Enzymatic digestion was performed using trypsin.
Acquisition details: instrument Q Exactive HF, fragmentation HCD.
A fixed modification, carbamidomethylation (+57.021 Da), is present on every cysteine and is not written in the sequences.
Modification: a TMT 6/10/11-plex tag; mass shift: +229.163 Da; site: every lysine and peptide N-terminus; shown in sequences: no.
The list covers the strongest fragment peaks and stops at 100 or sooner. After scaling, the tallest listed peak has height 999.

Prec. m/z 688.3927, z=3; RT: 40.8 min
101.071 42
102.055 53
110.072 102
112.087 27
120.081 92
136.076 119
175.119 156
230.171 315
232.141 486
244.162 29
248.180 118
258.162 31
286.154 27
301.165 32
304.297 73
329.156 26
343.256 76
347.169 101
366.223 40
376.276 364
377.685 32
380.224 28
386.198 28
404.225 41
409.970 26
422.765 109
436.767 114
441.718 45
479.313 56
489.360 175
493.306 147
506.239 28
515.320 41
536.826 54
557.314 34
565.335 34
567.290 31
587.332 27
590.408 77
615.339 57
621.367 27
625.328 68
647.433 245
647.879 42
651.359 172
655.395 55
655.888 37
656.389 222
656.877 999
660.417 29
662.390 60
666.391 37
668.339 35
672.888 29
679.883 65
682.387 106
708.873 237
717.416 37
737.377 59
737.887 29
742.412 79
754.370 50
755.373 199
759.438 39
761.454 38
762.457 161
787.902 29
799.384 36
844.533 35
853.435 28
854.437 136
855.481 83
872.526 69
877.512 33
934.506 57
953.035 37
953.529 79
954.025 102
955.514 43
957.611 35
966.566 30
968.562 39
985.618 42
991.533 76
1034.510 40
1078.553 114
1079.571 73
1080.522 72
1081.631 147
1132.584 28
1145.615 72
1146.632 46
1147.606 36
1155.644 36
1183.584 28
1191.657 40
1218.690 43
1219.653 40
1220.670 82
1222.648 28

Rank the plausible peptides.
REPFLLSGGDDGTLK
Certainty: 99%

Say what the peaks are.
y(1) at 376.276, y(2) at 489.360, y(3) at 590.408, y(4) at 647.433, y(5) at 762.457, y(7) at 934.506, y(8) at 991.533, y(9) at 1078.553, y(10) at 1191.657, b(2) at 515.320, b(2) 2+ at 258.162, b(4) at 759.438, b(4) 2+ at 380.224, b(5) at 872.526, b(5) 2+ at 436.767, b(6) at 985.618, b(6) 2+ at 493.306, b(7) 2+ at 536.826, b(8) 2+ at 565.335, b(10) 2+ at 651.359, b(11) 2+ at 708.873, b(12) 2+ at 737.377, b(13) 2+ at 787.902, b(4)-NH3 at 742.412, b(5)-NH3 at 855.481, b(6)-NH3 at 968.562, a(5) at 844.533, a(6) at 957.611, p-H2O 3+ at 682.387, imm. E at 102.055, imm. R-NH3 at 112.087, imm. F at 120.081, tag ion at 230.171

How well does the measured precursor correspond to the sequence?
From the calculated m/z, 688.3894, an error of +4.8 ppm follows.